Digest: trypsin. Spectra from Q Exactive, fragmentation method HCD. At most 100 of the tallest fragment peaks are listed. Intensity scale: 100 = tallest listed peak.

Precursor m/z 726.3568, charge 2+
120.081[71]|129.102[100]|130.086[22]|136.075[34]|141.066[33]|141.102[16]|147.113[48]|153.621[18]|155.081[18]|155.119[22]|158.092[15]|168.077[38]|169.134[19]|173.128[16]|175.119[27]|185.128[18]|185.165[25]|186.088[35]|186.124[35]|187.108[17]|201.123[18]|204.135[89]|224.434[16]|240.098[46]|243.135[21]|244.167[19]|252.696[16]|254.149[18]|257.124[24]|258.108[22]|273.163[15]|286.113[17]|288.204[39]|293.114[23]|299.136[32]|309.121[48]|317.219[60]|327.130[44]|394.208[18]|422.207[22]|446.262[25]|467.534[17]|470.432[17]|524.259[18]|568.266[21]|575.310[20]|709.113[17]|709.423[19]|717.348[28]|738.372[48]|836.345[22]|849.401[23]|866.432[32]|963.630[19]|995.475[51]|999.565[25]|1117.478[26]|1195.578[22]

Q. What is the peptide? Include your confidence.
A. QGASLEQYEELGK (very high)

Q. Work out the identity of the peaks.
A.
y(1)+	147.113
y(2)+	204.135
y(3)+	317.219
y(4)+	446.262
y(5)+	575.310
y(6)+	738.372
y(7)+	866.432
y(8)+	995.475
y(10)+	1195.578
b(2)+	186.088
b(3)+	257.124
y(1)-H2O+	129.102
y(1)-NH3+	130.086
y(2)-H2O+	186.124
y(2)-NH3+	187.108
y(7)-NH3+	849.401
b(2)-H2O+	168.077
b(3)-NH3+	240.098
b(4)-NH3+	327.130
b(6)-H2O+	568.266
b(10)-H2O+	1117.478
a(2)+	158.092
precursor-H2O++	717.348
internal SL-CO	173.128
internal SL	201.123
internal LE	243.135
internal EQ	258.108
internal YE	293.114
Imm-Y	136.075

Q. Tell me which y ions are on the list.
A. y1, y2, y3, y4, y5, y6, y7, y8 and y10.

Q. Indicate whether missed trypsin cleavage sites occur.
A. None were missed.

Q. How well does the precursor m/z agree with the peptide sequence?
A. The deviation from the calculated m/z of 726.3543 is +3.5 ppm.

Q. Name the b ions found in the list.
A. b2 and b3.